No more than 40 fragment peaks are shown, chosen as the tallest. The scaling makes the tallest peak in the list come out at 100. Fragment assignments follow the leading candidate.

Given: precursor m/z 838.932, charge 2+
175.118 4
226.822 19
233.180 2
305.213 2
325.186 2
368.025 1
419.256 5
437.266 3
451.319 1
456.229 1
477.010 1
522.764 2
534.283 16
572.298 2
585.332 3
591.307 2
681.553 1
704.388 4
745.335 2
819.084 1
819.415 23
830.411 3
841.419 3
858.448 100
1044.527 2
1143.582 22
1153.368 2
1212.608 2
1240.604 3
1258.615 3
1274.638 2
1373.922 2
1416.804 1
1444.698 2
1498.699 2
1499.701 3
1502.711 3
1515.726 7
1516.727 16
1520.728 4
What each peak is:
* 175.118 = y1 +R
* 858.448 = y7
* 572.298 = y10^2 +GID
* 1258.615 = y11 +N(+0.98)
* 419.256 = b1 +(+304.21)-N
* 534.283 = b2 +N(+0.98)
* 591.307 = b3 +G
* 704.388 = b4 +I
* 819.415 = b5 +D
* 1044.527 = b7 +PQ
* 1274.638 = b9 +VM
* 841.419 = y7-NH3
* 1240.604 = y11-H2O
* 830.411 = precursor-NH3^2
* 325.186 = internal PQV
* 456.229 = internal PQVM
* 305.213 = whole tag
Likeliest peptide: (+304.21)-NN(+0.98)GIDPQVMVER, 99%
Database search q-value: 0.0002
Observed mass: 1675.849 Da
Order taken from the database: P6-Q7, V8-M9, V10-E11

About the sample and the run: Enzyme used for proteolysis: trypsin. Spectra from Orbitrap Fusion Lumos.